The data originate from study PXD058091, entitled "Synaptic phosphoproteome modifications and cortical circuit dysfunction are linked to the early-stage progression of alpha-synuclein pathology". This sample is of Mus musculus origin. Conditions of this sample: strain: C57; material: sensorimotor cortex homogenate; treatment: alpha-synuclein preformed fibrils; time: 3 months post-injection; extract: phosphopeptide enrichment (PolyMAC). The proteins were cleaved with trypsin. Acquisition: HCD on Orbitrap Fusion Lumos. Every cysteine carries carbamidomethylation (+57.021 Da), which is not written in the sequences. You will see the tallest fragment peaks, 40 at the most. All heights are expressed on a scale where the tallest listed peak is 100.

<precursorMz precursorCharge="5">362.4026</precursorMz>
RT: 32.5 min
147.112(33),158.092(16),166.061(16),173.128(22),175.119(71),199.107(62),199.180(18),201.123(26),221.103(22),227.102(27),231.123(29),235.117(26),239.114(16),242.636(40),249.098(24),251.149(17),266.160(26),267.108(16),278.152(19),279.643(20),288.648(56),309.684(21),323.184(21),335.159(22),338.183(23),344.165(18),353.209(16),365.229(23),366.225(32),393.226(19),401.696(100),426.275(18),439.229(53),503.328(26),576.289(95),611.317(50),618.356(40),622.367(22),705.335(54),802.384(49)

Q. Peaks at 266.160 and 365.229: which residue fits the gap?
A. gap=99.069; residue=valine (V); residue mass=99.068

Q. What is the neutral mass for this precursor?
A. Computed: 1806.977 Da. Method: (m/z − 1.00728) × 5.

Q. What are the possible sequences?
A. KHVLSGTLGIPEHTYR - 99%

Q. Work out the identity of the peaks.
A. 401.696 = y6²⁺, 576.289 = y4, 175.119 = y1, 199.107 = internal PE-CO, 288.648 = y4²⁺, 705.335 = y5, 439.229 = y3, 802.384 = y6, 227.102 = internal PE, 201.123 = internal LS, 266.160 = b2, 249.098 = internal EH-H2O, 365.229 = b3, 338.183 = y2, 622.367 = b6, 221.103 = internal HT-H2O, 173.128 = internal LS-CO, 279.643 = y4-H2O²⁺, 344.165 = y5-H2O²⁺, 158.092 = y1-NH3, 239.114 = internal HT, 353.209 = b7-H2O²⁺, 267.108 = internal EH

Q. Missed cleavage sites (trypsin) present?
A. 1; cleavage was missed after K1.

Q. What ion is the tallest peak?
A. That's y6²⁺ at m/z 401.696, in other words the last 6 residues (PEHTYR), charge 2+.

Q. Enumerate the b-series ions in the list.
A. b2, b3 and b6.